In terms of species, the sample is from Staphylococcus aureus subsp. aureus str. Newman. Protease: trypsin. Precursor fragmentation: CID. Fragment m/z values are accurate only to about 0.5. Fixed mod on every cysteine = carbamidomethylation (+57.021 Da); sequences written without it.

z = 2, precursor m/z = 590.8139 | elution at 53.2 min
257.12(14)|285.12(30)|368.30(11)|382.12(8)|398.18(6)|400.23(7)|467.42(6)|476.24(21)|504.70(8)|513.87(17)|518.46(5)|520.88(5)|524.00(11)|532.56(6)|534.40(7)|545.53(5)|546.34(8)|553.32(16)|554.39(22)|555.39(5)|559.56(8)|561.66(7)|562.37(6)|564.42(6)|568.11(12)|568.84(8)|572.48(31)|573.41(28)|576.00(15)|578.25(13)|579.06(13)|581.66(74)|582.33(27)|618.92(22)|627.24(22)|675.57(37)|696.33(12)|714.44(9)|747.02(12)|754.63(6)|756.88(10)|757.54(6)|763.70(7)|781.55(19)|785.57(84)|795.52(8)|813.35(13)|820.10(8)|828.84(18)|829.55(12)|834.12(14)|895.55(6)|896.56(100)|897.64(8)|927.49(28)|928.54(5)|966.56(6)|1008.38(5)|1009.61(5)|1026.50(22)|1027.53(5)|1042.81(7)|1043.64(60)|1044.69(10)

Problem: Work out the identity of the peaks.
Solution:
368.30: y3 +NVK[+8.0142]
467.42: y4 +V
554.39: y5 +S
781.55: y7 +NI
896.56: y8 +D
1043.64: y9 +F
285.12: b2 +HF
400.23: b3 +D
627.24: b5 +NI
714.44: b6 +S
813.35: b7 +V
927.49: b8 +N
1026.50: b9 +V
382.12: b3-H2O
696.33: b6-H2O
795.52: b7-H2O
1009.61: b9-NH3
257.12: a2
581.66: prec-H2O 2+
555.39: y5 iso1
897.64: y8 iso1
928.54: b8 iso1
1027.53: b9 iso1
1044.69: y9 iso1

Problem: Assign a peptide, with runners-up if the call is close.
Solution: HFDNISVNVK[+8.0142] (very strong)

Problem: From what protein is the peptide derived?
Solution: Probable tRNA sulfurtransferase (thiI, A6QHP9), residues 135 to 144.

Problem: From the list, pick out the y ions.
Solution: y3, y4, y5, y7, y8 and y9.

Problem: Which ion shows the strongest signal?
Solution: At m/z 896.56 the ion is y8, which denotes the last 8 residues (DNISVNVK), charge 1+.